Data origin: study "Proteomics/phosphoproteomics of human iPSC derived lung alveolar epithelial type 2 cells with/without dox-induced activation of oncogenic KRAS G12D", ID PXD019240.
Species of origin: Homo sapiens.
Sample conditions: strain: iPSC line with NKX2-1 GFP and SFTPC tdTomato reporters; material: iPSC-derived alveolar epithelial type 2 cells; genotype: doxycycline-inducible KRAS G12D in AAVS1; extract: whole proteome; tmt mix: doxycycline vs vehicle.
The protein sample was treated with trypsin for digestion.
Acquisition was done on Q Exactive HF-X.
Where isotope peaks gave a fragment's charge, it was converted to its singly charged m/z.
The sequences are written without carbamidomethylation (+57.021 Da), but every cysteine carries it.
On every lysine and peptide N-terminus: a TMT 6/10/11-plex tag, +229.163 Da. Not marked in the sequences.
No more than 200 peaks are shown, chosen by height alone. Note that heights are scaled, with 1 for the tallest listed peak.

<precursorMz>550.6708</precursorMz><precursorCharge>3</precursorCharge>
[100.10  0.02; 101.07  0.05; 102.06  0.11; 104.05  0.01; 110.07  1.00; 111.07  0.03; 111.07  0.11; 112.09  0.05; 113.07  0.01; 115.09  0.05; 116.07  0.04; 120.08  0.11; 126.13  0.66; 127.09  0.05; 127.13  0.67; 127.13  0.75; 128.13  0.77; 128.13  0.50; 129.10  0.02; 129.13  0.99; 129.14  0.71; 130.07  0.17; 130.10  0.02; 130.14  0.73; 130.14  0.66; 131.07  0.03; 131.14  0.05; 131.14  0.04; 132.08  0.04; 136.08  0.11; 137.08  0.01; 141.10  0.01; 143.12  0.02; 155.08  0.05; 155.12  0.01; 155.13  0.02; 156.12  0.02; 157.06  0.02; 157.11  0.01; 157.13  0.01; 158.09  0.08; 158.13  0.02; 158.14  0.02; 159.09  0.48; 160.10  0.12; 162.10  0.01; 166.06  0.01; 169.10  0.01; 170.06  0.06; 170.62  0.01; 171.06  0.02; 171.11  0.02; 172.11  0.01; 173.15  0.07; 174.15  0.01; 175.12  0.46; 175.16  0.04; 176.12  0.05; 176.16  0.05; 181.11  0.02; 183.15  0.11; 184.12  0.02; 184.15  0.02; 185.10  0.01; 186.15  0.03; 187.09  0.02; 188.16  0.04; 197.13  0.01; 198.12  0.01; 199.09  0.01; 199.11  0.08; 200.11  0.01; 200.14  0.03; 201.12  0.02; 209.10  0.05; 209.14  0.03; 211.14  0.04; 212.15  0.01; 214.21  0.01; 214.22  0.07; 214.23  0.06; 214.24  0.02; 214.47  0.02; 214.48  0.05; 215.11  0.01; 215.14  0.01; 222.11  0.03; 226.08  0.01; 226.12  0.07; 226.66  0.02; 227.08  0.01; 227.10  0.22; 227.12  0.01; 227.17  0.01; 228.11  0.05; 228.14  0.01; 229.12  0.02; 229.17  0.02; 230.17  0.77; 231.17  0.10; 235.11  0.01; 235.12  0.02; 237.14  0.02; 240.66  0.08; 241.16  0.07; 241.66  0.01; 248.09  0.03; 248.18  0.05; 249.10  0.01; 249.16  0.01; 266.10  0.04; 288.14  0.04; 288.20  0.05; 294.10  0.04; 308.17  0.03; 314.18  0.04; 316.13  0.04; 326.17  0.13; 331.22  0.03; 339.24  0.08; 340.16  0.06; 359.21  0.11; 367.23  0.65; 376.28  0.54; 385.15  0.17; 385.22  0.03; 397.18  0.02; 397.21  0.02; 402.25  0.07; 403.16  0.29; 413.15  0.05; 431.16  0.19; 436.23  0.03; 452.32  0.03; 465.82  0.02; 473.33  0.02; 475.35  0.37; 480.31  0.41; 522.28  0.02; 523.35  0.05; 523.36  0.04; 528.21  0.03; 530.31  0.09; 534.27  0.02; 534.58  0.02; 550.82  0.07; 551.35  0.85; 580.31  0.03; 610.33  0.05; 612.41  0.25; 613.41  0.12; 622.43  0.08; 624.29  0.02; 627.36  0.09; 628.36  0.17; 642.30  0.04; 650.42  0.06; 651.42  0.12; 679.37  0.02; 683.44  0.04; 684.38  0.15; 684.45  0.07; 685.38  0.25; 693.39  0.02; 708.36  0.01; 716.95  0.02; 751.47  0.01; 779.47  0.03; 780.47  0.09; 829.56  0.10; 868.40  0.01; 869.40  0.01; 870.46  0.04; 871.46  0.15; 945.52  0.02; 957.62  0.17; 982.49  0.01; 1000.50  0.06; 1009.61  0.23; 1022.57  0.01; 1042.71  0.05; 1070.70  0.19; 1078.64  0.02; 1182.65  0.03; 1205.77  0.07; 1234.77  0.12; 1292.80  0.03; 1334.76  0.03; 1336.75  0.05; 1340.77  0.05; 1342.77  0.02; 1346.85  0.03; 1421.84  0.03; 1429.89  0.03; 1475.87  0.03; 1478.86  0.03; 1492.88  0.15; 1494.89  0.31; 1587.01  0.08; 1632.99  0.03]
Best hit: ELKQLYLER
ID confidence: 90%
Chemical formula: C70[13C]8H130N16[15N]2O20 | Matched intensity: 42% | Residues whose order the peaks leave open: L2-K3, Y6-L7
Fragment assignments: y1 = 175.12; y4 = 580.31; y5 = 693.39; b1 = 359.21; b3 = 829.56; b4 = 957.62; b5 = 1070.70; b7 = 1346.85; y1-H2O = 157.11; y1-NH3 = 158.09; a1 = 331.22; a5 = 1042.71; imm. Q = 101.07; imm. E = 102.06; imm. R-NH3 = 112.09; imm. Y = 136.08; whole tag = 230.17; reporter ion = 126.13; reporter ion = 127.13; reporter ion = 127.13; reporter ion = 128.13; reporter ion = 128.13; reporter ion = 129.13; reporter ion = 129.14; reporter ion = 130.14; reporter ion = 130.14; reporter ion = 131.14; reporter ion = 131.14; imm. Y isotope = 137.08; y1 isotope = 176.12; whole tag isotope = 231.17